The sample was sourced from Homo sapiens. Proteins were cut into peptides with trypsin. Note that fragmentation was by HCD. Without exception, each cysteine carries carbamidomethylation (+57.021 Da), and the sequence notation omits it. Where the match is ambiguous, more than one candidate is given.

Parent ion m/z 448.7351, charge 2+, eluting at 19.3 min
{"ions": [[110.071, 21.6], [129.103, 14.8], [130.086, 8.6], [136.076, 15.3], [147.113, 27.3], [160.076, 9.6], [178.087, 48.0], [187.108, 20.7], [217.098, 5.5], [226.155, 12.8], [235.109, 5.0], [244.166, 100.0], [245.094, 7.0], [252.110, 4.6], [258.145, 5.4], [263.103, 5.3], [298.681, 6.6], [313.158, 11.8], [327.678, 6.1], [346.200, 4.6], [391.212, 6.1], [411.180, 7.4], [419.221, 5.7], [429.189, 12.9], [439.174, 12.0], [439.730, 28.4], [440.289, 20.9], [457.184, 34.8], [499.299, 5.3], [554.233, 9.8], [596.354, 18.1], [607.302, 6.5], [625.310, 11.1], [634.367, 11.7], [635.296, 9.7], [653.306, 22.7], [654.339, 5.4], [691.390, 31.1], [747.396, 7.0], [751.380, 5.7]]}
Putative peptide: [+42.0106]-YGGHPVPK [99%]
Formula: C42H61N11O11
Calculated mass: 895.4552 Da
Mass error: +0.5 ppm
Intensity explained: 79%
Backbone bonds with an ion: 6 of 7
Source protein: Filamin-C (FLNC, Q14315)
Species: Homo sapiens
Measured neutral mass: 895.456 Da
Fragment matches: {"y1 +K": 147.113, "y2 +P": 244.166, "y4 +PV": 440.289, "y6 +GH": 634.367, "y7 +G": 691.390, "y7^2": 346.200, "b2 +[+42.0106]-YG": 263.103, "b4 +GH": 457.184, "b5 +P": 554.233, "b6 +V": 653.306, "y1-H2O": 129.103, "y1-NH3": 130.086, "y2-H2O": 226.155, "b2-H2O": 245.094, "b4-H2O": 439.174, "b6-H2O": 635.296, "a1": 178.087, "a2": 235.109, "a4": 429.189, "a6": 625.310, "prec-H2O^2": 439.730, "int GGH": 252.110, "int GHPV": 391.212, "H immonium": 110.071, "Y immonium": 136.076}